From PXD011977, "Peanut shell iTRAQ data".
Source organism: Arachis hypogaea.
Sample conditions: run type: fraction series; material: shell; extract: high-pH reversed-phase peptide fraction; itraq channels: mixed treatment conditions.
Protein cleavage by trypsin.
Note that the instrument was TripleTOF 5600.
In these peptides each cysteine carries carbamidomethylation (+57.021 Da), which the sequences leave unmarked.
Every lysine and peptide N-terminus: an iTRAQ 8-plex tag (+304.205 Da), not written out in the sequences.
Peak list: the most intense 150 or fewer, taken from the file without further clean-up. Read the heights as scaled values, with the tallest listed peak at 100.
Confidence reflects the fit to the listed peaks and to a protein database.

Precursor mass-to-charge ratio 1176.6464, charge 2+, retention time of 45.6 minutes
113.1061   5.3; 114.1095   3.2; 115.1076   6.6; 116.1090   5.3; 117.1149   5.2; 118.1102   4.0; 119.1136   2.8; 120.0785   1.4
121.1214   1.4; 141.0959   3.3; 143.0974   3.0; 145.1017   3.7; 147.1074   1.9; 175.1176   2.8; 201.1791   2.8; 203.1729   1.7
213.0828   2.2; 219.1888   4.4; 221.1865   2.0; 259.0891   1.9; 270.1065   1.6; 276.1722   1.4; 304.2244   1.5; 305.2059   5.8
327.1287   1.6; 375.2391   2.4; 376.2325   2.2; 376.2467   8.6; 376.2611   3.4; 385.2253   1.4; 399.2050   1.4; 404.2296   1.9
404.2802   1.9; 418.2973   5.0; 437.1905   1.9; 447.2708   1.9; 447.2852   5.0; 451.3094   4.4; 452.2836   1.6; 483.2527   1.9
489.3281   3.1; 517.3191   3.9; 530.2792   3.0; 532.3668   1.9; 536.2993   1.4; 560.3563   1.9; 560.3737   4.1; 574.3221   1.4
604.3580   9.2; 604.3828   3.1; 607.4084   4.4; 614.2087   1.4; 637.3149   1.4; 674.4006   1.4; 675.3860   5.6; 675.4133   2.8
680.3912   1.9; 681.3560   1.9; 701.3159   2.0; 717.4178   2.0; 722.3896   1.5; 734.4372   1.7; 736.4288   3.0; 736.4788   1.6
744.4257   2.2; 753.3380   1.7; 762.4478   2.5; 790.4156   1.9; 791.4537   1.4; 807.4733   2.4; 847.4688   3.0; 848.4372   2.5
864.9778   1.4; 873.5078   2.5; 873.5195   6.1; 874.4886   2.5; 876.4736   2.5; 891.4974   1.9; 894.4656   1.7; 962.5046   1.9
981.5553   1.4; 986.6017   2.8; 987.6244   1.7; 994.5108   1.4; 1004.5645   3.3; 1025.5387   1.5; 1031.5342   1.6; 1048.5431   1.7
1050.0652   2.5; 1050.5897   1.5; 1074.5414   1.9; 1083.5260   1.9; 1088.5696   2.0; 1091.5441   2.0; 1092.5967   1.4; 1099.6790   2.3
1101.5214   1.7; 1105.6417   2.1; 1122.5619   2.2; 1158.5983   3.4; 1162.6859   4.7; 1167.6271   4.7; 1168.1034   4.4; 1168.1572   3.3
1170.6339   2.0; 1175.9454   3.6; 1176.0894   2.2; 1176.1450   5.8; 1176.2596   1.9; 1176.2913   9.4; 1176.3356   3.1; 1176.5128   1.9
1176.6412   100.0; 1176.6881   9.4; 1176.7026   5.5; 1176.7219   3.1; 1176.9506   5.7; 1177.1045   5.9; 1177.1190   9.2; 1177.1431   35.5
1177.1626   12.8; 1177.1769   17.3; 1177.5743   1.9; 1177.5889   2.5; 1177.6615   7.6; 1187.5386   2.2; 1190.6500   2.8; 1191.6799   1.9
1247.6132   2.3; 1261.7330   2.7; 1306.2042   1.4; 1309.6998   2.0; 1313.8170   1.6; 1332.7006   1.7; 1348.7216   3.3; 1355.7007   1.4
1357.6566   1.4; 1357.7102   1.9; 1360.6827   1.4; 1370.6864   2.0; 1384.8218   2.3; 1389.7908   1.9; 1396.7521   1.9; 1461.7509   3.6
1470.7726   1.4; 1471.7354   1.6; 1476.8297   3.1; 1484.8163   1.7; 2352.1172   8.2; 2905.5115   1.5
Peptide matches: {"AAIDSNSQVGTIFQVLQTR": "99%"}
Mods: only the fixed ones
Chemical formula: C95[13C]7H170N29[15N]O33
Monoisotopic mass: 2351.2752 Da
Precursor mass error: +1.3 ppm
Share of listed intensity explained: 20%
Measured neutral mass: 2351.278 Da
Labelled peaks: 113.11 reporter, 114.11 reporter, 115.11 reporter, 116.11 reporter, 117.11 reporter, 118.11 reporter, 119.11 reporter, 121.12 reporter, 175.12 y1, 276.17 y2, 376.25 b1, 404.23 y3, 447.29 b2, 517.32 y4, 532.37 a3, 560.37 b3, 675.39 b4, 734.44 a5, 744.43 y6, 762.45 b5, 873.51 y7-H2O, 874.49 y7-NH3, 876.47 b6, 891.50 y7, 986.60 y8-H2O, 1074.54 b8-NH3, 1091.54 b8, 1105.64 y9, 1162.69 y10, 1167.63 precursor-H2O++, 1168.16 precursor-NH3++, 1190.65 b9, 1261.73 y11, 1348.72 b11, 1389.79 y12, 1476.83 y13